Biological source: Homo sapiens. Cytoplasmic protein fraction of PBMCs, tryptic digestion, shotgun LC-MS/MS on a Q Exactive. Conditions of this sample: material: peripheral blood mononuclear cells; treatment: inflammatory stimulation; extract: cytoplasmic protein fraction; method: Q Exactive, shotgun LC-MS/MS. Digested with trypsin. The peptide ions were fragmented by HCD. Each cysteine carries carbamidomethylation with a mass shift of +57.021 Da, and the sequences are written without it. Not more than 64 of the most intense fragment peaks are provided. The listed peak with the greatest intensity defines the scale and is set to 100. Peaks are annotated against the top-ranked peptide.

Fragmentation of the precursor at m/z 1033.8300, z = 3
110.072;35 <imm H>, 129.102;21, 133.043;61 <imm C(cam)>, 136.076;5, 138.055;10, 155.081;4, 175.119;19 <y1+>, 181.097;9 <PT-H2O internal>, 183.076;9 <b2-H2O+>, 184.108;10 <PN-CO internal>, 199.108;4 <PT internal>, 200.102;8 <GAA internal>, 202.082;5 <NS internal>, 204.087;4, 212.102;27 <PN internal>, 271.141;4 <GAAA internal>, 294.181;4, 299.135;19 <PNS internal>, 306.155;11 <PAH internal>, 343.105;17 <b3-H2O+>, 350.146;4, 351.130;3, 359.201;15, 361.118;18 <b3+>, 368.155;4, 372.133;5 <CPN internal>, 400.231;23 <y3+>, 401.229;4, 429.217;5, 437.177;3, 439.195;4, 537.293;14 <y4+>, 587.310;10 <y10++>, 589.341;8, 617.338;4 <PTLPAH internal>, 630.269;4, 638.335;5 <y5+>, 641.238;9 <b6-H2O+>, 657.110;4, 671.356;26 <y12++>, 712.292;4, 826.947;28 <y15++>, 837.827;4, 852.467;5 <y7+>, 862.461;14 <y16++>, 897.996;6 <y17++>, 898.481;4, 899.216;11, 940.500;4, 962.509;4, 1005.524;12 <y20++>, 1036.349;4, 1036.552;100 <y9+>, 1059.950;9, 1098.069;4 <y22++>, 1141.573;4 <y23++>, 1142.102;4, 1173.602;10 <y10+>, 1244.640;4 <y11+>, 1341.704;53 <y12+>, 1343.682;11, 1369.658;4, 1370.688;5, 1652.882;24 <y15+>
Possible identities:
1. EACPNSSASNASGAAAPTLPAHPSTLTHPQR via the M+1 peak - probable
Mods: only the fixed ones | Calculated monoisotopic mass: 3097.4636 Da | Matched intensity: 78% | From protein: Tyrosine-protein kinase ZAP-70 (ZAP70, P43403) | Taxon: Homo sapiens | Precursor neutral mass: 3098.468 Da (M+1 peak)